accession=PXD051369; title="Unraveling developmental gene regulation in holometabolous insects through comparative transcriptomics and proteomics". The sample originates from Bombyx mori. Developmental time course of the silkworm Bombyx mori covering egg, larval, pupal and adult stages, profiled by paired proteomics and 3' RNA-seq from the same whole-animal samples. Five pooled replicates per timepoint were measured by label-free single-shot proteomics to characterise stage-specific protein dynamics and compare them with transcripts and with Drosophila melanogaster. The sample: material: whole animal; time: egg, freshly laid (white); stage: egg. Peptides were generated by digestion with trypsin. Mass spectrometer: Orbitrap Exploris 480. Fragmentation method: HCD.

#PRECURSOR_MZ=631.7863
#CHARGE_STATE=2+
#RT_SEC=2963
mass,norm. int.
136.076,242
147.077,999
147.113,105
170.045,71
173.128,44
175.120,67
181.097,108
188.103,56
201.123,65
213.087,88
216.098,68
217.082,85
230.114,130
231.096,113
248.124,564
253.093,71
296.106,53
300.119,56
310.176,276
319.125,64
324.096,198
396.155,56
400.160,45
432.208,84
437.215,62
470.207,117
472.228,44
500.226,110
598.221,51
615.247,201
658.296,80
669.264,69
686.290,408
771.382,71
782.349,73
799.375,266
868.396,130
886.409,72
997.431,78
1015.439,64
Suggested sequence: NTFHDAISETQ
Match confidence: 0.99
Mods: none | Molecular formula: C53H79N15O21 | Precursor error: +0.4 ppm | Explained intensity: 71% | Bond coverage: 8 of 10 | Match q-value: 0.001 | Protein's organism: Bombyx mori | Observed mass: 1261.558 Da | Specificity: one end was not made by the enzyme
Identified fragments:
- 147.077: y1
- 173.128: int IS-28
- 188.103: a2
- 201.123: int IS
- 216.098: b2
- 217.082: int SE
- 230.114: y2-18
- 231.096: y2-17
- 248.124: y2
- 253.093: int HD
- 400.160: int FHD
- 437.215: int HDAI
- 472.228: a4
- 500.226: b4
- 598.221: b5-17
- 615.247: b5
- 658.296: a6
- 669.264: b6-17
- 686.290: b6
- 771.382: a7
- 782.349: b7-17
- 799.375: b7
- 868.396: b8-18
- 886.409: b8
- 997.431: b9-18